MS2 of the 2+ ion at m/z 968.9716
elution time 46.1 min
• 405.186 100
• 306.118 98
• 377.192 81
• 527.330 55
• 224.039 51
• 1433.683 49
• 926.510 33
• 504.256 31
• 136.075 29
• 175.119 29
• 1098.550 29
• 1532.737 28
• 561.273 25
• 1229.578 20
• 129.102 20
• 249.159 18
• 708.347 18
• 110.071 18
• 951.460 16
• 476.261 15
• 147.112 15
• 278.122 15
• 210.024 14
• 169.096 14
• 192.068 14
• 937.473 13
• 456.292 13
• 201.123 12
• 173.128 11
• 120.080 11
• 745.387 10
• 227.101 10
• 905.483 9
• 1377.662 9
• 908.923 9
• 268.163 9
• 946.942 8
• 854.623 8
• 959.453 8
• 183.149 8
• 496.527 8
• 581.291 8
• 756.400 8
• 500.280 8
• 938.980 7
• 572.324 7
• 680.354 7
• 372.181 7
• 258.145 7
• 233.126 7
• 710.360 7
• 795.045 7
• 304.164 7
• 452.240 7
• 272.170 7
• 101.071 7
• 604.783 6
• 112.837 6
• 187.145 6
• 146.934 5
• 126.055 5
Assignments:
175.12  y1
456.29  y4
527.33  y5
756.40  y7
926.51  y9
1098.55  y11
1229.58  y12
1433.68  y14
1532.74  y15
306.12  b3
405.19  b4
504.26  b5
561.27  b6
708.35  b7
278.12  a3
377.19  a4
476.26  a5
680.35  a7
169.10  AP internal
304.16  VGF internal
101.07  imm(Q)
110.07  imm(H)
120.08  imm(F)
Proposed peptide: [Gln->pyro-Glu]-QGHVVGFMGDGINDAPALR
Probability: 0.99
Theoretical neutral mass: 1935.9261 Da | Mass error: +1.3 ppm | Cleavages seen: 11 of 18 | Order not fixed by the main ion series: Q1-H3, G9-D10, G11-I12, N13-D14, P16-L18

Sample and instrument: Digestion of the proteins employed trypsin. The measurements were made on Q Exactive HF.